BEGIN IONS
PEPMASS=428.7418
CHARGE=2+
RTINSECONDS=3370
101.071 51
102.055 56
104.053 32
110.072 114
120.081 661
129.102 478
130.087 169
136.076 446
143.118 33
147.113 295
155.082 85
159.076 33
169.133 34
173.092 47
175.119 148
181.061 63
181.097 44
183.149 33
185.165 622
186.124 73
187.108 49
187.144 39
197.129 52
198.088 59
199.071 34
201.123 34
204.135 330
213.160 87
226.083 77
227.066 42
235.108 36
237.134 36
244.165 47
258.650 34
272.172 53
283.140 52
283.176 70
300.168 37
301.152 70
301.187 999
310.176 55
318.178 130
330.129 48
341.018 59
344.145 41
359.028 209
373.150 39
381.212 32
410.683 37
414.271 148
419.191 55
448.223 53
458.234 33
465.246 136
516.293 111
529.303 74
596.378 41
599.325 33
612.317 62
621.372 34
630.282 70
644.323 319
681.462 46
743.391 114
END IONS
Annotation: 147.113 y1 +K | 204.135 y2 +G | 301.187 y3 +P | 414.271 y4 +L | 529.303 y5 +D | 644.323 y6 +D | 743.391 y7 +V | 213.160 b2 +LV | 129.102 y1-H2O | 130.087 y1-NH3 | 186.124 y2-H2O | 187.108 y2-NH3 | 283.176 y3-H2O | 310.176 b3-H2O | 185.165 a2 | 155.082 int(PG) | 330.129 int(VDD) | 344.145 int(DDL)
Putative peptide: LVDDLPGK, probability 99%
Formula: C38H65N9O13
Calculated monoisotopic mass: 855.4702 Da
Bonds covered: 7 of 7
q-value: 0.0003

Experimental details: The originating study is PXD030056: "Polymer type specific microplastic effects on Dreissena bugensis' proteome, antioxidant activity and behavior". Sample origin: Dreissena rostriformis bugensis. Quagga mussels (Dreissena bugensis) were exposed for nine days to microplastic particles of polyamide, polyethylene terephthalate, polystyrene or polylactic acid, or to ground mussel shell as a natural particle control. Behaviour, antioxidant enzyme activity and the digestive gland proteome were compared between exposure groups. Conditions of this sample: material: digestive gland. Proteins were cut into peptides with trypsin. Analysis was carried out on Q Exactive HF-X.